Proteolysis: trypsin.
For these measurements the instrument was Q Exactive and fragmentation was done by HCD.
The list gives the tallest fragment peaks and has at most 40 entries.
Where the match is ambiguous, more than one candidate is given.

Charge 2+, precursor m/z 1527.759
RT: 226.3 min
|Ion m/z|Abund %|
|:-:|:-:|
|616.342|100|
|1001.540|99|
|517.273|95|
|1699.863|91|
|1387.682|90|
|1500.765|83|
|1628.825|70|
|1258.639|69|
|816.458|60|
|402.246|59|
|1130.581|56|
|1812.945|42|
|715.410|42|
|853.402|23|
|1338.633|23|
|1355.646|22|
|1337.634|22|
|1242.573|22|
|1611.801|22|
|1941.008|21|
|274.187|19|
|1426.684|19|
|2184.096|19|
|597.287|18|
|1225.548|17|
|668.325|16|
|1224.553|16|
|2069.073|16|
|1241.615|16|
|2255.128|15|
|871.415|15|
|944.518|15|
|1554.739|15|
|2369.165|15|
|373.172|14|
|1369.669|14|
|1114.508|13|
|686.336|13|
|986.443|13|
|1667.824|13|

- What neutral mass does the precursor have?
  With 1.00728 as the proton mass, (m/z − 1.00728) × 2 = 3053.503 Da.

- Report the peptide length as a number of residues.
  Residues: 28.

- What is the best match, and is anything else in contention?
  EISN(+0.98)GIANADQQLAQLEQEGQTVVDQVR, probability 90%

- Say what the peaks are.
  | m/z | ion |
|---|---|
| 274.187 | y2 |
| 402.246 | y3 |
| 517.273 | y4 |
| 616.342 | y5 |
| 715.410 | y6 |
| 816.458 | y7 |
| 944.518 | y8 |
| 1001.540 | y9 |
| 1130.581 | y10 |
| 1258.639 | y11 |
| 1387.682 | y12 |
| 1500.765 | y13 |
| 1628.825 | y14 |
| 1699.863 | y15 |
| 1812.945 | y16 |
| 1941.008 | y17 |
| 2069.073 | y18 |
| 2184.096 | y19 |
| 2255.128 | y20 |
| 2369.165 | y21 |
| 686.336 | b7 |
| 871.415 | b9 |
| 986.443 | b10 |
| 1114.508 | b11 |
| 1355.646 | b13 |
| 1426.684 | b14 |
| 1554.739 | b15 |
| 1667.824 | b16 |
| 1241.615 | y11-NH3 |
| 1369.669 | y12-H2O |
| 1611.801 | y14-NH3 |
| 597.287 | b6-H2O |
| 668.325 | b7-H2O |
| 853.402 | b9-H2O |
| 1224.553 | b12-H2O |
| 1337.634 | b13-H2O |
| 373.172 | int ISN(+0.98)G |
| 1225.548 | b12-H2O 13C |
| 1338.633 | b13-H2O 13C |

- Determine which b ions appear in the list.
  b7, b9, b10, b11, b13, b14, b15 and b16.

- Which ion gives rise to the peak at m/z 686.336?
  mz=686.336; ion=b7; description=the first 7 residues (EISNGIA), charge 1+